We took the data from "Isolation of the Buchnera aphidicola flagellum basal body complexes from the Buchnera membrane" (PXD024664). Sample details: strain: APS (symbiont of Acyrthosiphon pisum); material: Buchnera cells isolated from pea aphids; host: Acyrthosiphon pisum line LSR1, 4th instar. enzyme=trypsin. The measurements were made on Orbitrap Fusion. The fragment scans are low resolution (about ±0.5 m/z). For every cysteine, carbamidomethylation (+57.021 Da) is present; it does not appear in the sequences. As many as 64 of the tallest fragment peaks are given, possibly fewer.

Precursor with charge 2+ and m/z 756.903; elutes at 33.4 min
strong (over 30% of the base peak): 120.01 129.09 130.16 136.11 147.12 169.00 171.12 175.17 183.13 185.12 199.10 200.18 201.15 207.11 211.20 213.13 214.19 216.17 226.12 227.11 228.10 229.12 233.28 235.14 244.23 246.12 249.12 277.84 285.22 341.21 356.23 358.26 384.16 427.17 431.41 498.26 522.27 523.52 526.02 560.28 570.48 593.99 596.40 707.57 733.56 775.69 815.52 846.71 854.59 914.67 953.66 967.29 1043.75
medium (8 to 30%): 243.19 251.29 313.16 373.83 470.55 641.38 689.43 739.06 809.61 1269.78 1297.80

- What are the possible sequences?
  1. SQMNVVFHLVNPK | firm

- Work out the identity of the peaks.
  147.12 is y1, 244.23 is y2, 358.26 is y3, 570.48 is y5, 707.57 is y6, 854.59 is y7, 953.66 is y8, 1297.80 is y11, 216.17 is b2, 560.28 is b5, 1269.78 is b11, 689.43 is y6-H2O, 199.10 is b2-NH3, 641.38 is b6-H2O, 120.01 is imm(F)